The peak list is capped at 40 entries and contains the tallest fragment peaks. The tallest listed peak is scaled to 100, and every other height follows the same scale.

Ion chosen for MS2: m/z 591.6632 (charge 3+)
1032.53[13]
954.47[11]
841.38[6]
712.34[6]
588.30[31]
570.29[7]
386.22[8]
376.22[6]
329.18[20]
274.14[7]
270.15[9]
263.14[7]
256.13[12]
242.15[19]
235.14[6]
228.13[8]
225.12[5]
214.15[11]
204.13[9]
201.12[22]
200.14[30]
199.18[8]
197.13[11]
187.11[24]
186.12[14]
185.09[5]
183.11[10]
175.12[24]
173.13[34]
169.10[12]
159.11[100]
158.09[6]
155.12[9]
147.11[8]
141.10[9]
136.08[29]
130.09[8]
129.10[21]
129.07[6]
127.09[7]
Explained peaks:
129.10  y1-H2O
130.09  y1-NH3
147.11  y1
159.11  a2
169.10  b2-H2O
186.12  y2-H2O
187.11  b2
204.13  y2
256.13  b3-H2O
274.14  b3
329.18  internal SLQ
376.22  y4
570.29  y6-H2O
588.30  y6
1032.53  y10
Rank 1: SVSLQLISATK[Carbamidomethyl]PDATGK, 35%; none of these, 65%
Precursor neutral mass: 1771.968 Da

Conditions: Digestion protease: trypsin. Fragmented by HCD.